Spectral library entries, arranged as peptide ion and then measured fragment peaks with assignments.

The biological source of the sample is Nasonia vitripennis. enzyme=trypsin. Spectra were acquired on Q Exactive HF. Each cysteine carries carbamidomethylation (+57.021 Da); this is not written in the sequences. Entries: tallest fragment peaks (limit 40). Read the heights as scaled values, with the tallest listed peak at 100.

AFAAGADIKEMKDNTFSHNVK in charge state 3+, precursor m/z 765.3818
175.119(12)
191.118(100) "a2"
200.139(13)
219.113(90) "b2"
290.149(58) "b3"
497.285(9) "y4"
584.318(11) "y5"
652.339(11)
668.999(13) "y18+++"
679.853(16)
686.382(10)
692.675(22) "y19+++"
731.384(13) "y6"
747.373(9)
756.381(12)
759.708(9) "precursor-NH3+++"
789.393(12) "y13++"
845.929(22) "y14++"
853.910(9)
894.933(8) "y15-NH3++"
903.440(15) "y15++"
904.456(9)
915.934(9)
930.454(9) "y16-NH3++"
938.965(10) "y16++"
939.460(13) "y16++ iso1"
946.474(16) "y8"
958.970(11)
959.459(11) "b18-NH3++"
965.503(23)
966.490(11)
967.477(64) "y17++"
994.481(13) "y18-NH3++"
1002.995(60) "y18++"
1029.514(8) "y19-H2O++"
1030.510(14)
1038.511(91) "y19++"
1061.508(17) "y9"
1320.640(9) "y11"
1449.670(12) "y12"
Reliability: 0.99